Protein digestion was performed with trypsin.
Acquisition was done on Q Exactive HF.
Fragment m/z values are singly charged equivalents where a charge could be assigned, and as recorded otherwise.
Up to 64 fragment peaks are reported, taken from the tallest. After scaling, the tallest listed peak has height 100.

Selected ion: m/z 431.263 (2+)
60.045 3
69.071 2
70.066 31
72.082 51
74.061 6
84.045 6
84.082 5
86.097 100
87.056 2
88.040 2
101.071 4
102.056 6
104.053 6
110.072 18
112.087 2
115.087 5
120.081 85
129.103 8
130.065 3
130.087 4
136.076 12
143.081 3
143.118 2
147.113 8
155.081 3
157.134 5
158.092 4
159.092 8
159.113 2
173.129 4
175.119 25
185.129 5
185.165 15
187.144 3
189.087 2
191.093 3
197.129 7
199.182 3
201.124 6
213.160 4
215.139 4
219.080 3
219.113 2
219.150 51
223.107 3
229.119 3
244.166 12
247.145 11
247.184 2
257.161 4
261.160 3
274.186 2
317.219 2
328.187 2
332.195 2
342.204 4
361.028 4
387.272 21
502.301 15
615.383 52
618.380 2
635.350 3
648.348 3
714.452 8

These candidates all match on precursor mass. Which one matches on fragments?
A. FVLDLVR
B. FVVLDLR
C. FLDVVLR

Choose A, FVLDLVR. Totals of matched b and y ions: 7 for A, 4 for B and 4 for C.

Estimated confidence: 99%
Ion assignments:
72.082: immonium V
86.097: immonium L/I
88.040: immonium D
112.087: immonium R-NH3
120.081: immonium F
158.092: y1-NH3
175.119: y1
185.165: int. VL-CO
201.124: int. LD-CO
213.160: int. VL
219.150: a2
229.119: int. LD
247.145: b2
257.161: y2-NH3
274.186: y2
328.187: int. VLD
342.204: int. LDL
387.272: y3
502.301: y4
615.383: y5
714.452: y6